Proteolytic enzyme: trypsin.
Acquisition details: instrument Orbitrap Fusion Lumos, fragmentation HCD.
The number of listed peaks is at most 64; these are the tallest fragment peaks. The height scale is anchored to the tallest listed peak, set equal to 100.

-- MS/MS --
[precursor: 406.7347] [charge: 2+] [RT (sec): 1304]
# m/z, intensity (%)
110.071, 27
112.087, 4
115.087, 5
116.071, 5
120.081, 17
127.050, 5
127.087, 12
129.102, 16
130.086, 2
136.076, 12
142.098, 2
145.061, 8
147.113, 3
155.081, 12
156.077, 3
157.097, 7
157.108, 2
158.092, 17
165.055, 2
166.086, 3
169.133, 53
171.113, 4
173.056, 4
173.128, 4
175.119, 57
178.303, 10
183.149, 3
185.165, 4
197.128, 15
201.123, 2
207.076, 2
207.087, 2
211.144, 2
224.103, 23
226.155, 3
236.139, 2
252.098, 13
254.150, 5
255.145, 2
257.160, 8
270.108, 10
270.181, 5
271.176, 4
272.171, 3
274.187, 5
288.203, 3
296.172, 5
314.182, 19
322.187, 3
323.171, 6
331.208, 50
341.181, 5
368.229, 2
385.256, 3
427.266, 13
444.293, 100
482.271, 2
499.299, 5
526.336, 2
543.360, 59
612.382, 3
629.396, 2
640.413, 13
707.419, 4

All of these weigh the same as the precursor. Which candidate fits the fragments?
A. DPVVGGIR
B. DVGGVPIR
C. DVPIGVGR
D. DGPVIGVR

Answer D: DGPVIGVR. Matched b and y ions by option: 2 for A, 4 for B, 2 for C and 8 for D.

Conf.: near certain
Interpreted peaks: 175.12 is y1 | 274.19 is y2 | 331.21 is y3 | 444.29 is y4 | 543.36 is y5 | 640.41 is y6 | 173.06 is b2 | 270.11 is b3 | 157.11 is y1-H2O | 158.09 is y1-NH3 | 257.16 is y2-NH3 | 314.18 is y3-NH3 | 427.27 is y4-NH3 | 526.34 is y5-NH3 | 252.10 is b3-H2O | 145.06 is a2 | 127.09 is int. GP-CO | 129.10 is int. GV-CO | 155.08 is int. GP | 157.10 is int. GV | 169.13 is int. PV-CO | 171.11 is int. IG | 197.13 is int. PV | 254.15 is int. GPV | 270.18 is int. VIG | 112.09 is R-NH3 immonium